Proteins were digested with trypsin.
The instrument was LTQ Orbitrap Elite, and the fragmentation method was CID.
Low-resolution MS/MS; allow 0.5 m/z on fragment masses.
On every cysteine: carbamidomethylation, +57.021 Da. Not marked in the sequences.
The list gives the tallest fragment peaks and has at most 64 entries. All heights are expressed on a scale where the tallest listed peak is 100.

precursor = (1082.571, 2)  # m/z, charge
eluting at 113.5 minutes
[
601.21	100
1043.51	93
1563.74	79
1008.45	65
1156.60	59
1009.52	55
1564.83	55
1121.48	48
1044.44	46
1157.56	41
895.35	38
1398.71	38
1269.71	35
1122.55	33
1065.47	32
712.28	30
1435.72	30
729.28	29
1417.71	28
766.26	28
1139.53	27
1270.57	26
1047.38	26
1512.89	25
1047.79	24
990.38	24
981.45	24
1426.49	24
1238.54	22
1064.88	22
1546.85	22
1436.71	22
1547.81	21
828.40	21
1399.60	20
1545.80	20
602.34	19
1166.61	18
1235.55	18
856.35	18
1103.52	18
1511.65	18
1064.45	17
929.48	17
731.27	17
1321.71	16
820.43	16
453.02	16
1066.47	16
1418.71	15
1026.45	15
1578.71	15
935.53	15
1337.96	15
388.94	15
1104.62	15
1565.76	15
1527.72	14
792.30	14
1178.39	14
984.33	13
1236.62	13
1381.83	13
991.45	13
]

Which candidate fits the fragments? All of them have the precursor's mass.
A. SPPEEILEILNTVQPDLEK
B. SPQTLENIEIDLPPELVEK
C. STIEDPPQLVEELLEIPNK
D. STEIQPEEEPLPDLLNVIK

Candidate A: SPPEEILEILNTVQPDLEK. Compare the matched b and y ions: 18 for A, 2 for B, 2 for C and 3 for D.

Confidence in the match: high, 99%
Fragment assignments: y5 601.21, y5 iso1 602.34, y6-NH3 712.28, y6 729.28, b7 766.26, y7 828.40, b8 895.35, y8 929.48, b9-H2O or y17 2+ 990.38, b9 1008.45, y9-NH3 1026.45, y9 1043.51, y9 iso1 1044.44, b10-H2O 1103.52, b10-H2O iso1 1104.62, b10 1121.48, b10 iso1 1122.55, y10-NH3 1139.53, y10 1156.60, y10 iso1 1157.56, b11 1235.55, b11 iso1 1236.62, y11 1269.71, y11 iso1 1270.57, y12 1398.71, y12 iso1 1399.60, b13-H2O 1417.71, b13 1435.72, b13 iso1 1436.71, y13 1511.65, b14-H2O 1545.80, b14 1563.74, b14 iso1 1564.83